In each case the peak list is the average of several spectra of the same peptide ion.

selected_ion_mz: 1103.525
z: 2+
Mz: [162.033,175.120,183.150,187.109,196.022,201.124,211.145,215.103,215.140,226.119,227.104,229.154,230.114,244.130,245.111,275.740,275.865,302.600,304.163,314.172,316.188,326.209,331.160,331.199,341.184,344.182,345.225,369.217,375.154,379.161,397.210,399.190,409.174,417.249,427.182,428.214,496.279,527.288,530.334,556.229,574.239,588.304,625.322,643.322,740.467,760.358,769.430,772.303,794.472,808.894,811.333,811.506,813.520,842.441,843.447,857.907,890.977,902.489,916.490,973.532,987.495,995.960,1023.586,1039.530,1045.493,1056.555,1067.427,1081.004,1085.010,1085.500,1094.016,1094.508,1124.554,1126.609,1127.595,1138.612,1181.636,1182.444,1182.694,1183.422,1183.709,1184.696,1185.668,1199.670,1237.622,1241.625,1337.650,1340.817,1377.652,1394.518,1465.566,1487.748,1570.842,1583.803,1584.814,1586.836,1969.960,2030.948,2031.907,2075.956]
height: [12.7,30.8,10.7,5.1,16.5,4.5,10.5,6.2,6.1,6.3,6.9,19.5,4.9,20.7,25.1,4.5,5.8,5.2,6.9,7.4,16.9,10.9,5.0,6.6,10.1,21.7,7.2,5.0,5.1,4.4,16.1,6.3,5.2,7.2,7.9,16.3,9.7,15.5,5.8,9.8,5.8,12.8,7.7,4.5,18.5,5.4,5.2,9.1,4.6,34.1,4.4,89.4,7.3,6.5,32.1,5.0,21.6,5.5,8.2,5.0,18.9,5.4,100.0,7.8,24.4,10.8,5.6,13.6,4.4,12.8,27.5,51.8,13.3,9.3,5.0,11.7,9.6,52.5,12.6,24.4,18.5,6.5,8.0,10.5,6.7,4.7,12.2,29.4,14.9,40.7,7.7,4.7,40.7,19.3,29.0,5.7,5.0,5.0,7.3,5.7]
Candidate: DVTTGDT(hex)LCDPDAPIILER
ID confidence: secure, 99%
PTMs: a hexose on T7 | Molecular formula: C92H152N22O38S | Share of listed intensity explained: 23% | Bond coverage: 10 of 18 | Protein match: Elongation factor G (fusA, P0A6M8) | Protein's organism: Escherichia coli
Peak assignments: y1+ = 175.120, a2+ = 187.109, b2+ = 215.103, y2+ = 304.163, int TTGD = 375.154, int DAPI = 397.210, b4-H2O+ = 399.190, y3+ = 417.249, y4+ = 530.334, y6+ = 740.467, y7-NH3+ = 794.472, y7+ = 811.506, y9+ = 1023.586, y10+ = 1138.612, y11+ = 1241.625

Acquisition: The specimen is from Escherichia coli. The fragments were produced by HCD.